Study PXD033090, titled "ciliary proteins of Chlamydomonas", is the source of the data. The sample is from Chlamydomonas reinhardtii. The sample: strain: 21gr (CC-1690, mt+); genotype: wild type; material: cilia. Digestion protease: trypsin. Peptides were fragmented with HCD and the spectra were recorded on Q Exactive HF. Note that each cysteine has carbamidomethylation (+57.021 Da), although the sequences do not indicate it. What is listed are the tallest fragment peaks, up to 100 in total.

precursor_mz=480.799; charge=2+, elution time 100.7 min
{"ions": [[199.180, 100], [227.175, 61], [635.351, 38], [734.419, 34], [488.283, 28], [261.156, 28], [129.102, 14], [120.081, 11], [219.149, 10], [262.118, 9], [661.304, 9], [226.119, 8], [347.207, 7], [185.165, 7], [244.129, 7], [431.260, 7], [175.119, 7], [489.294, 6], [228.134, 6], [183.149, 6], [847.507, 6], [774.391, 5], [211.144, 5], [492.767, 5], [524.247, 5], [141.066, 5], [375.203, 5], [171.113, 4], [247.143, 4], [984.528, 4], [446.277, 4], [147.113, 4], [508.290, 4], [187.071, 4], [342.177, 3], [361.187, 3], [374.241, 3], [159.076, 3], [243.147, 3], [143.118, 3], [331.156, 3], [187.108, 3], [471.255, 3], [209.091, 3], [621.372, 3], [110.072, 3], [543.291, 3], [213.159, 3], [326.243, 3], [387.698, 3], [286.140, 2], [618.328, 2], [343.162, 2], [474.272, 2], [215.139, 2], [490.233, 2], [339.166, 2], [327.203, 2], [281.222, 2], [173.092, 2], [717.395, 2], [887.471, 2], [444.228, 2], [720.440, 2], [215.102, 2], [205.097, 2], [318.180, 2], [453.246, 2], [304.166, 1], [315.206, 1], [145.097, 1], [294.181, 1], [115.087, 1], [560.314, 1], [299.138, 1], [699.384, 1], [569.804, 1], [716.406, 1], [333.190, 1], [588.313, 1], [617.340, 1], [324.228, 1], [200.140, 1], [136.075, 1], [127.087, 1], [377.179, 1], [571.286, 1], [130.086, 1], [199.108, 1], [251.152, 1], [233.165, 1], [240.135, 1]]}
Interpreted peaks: 147.113 [y(1) +K], 261.156 [y(2) +N], 374.241 [y(3) +L], 431.260 [y(4) +G], 488.283 [y(5) +G], 635.351 [y(6) +F], 318.180 [y(6)^2], 734.419 [y(7) +V], 847.507 [y(8) +L], 227.175 [b(2) +LL], 326.243 [b(3) +V], 129.102 [y(1)-H2O], 130.086 [y(1)-NH3], 243.147 [y(2)-H2O], 244.129 [y(2)-NH3], 471.255 [y(5)-NH3], 618.328 [y(6)-NH3], 717.395 [y(7)-NH3], 199.180 [a(2)], 143.118 [int. GL-CO], 171.113 [int. GL], 185.165 [int. LV-CO], 200.140 [int. LN-CO], 205.097 [int. FG], 213.159 [int. LV], 219.149 [int. VF-CO], 228.134 [int. LN], 247.143 [int. VF], 262.118 [int. FGG], 304.166 [int. VFG], 342.177 [int. GGLN], 361.187 [int. VFGG], 375.203 [int. FGGL], 120.081 [imm(F)]
First choice: LLVFGGLNK [firm]
Calculated mass: 959.5804 Da | Intensity explained: 72% | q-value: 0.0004